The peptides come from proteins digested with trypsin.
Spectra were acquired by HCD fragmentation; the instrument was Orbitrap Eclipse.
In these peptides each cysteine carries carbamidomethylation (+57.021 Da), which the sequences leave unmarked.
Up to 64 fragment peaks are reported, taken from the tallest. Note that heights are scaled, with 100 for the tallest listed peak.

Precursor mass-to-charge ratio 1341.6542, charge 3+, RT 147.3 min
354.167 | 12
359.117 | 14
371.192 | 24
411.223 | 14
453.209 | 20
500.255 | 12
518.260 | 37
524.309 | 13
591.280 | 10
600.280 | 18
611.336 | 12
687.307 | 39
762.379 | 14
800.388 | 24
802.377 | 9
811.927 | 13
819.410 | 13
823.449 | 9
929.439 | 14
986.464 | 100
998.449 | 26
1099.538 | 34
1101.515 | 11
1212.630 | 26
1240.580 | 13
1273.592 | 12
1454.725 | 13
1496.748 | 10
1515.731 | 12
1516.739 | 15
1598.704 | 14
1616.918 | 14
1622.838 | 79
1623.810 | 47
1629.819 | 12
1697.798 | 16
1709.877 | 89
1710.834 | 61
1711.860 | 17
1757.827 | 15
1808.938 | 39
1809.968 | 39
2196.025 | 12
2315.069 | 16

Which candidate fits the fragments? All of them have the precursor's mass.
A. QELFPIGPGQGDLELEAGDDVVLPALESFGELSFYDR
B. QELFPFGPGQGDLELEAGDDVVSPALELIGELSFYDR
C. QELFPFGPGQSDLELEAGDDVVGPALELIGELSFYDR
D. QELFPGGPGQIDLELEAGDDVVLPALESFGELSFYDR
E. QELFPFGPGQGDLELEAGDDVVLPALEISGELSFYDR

Option: B; peptide: QELFPFGPGQGDLELEAGDDVVSPALELIGELSFYDR.

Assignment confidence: 99%
Peak assignments: 986.464 y(8) | 1709.877 y(15) | 1622.838 y(14) | 1808.938 y(16) | 687.307 y(5) | 518.260 b(4) | 1099.538 y(9) | 1212.630 y(10) | 371.192 b(3) | 800.388 y(6) | 453.209 y(3) | 600.280 y(4) | 1516.739 y(28)-H2O++ | 1757.827 b(16) | 762.379 b(6) | 359.117 internal AGDD | 929.439 y(7) | 411.223 internal PALE | 819.410 b(7) | 1454.725 y(12) | 524.309 internal PALEL | 811.927 y(14)++ | 1273.592 b(12) | 1515.731 b(14) | 354.167 b(3)-NH3 | 500.255 b(4)-H2O | 1101.515 b(10) | 802.377 b(7)-NH3